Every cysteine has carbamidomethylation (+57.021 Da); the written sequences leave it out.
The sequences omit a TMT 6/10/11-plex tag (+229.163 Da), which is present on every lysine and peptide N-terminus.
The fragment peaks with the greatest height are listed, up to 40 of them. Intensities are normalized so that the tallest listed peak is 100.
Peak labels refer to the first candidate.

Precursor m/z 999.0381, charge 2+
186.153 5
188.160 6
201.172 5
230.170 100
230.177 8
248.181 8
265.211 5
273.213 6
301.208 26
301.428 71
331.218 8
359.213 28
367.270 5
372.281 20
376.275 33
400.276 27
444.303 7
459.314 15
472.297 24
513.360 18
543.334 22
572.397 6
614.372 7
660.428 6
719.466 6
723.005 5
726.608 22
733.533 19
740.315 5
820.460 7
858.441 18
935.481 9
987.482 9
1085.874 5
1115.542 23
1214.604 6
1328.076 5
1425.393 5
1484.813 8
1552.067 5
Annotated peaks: 376.275 y1 +K, 359.213 b1 +E, 472.297 b2 +L, 543.334 b3 +A, 614.372 b4 +A, 858.441 b6 +ED, 987.482 b7 +E, 1115.542 b8 +Q, 1214.604 b9 +V, 459.314 y2-CH4SO, 572.397 y3-CH4SO, 719.466 y4-CH4SO, 331.218 a1, 444.303 a2, 230.170 whole tag
ID: ELAAEDEQVFLM(+15.99)K
P(correct): 0.99
Mods: oxidation on M12
Elemental formula: C83[13C]8H147N17[15N]2O28S
Monoisotopic mass: 1996.0593 Da
Precursor error: +1.2 ppm
Intensity explained: 50%
Bond coverage: 9 of 12
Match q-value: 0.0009
Source protein: Cytoplasmic dynein 1 light intermediate chain 2 (Dync1li2, Q6PDL0)
Measured neutral mass: 1996.062 Da
Residues whose order the peaks leave open: E5-D6, F10-M12

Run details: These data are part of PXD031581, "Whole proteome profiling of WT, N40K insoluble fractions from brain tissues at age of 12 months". The sample comes from Mus musculus. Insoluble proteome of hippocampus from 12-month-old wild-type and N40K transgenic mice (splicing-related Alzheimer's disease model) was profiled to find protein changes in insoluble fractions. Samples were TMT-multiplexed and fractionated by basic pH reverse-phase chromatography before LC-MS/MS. Recorded for this sample: run type: fraction series; material: hippocampus; time: 12 months of age; extract: RIPA-insoluble fraction (8 M urea, 2% SDS); tmt mix: wild type and N40K transgenic; fraction: 36. Digestion of the proteins employed trypsin. The instrument was Q Exactive HF, and the fragmentation method was HCD.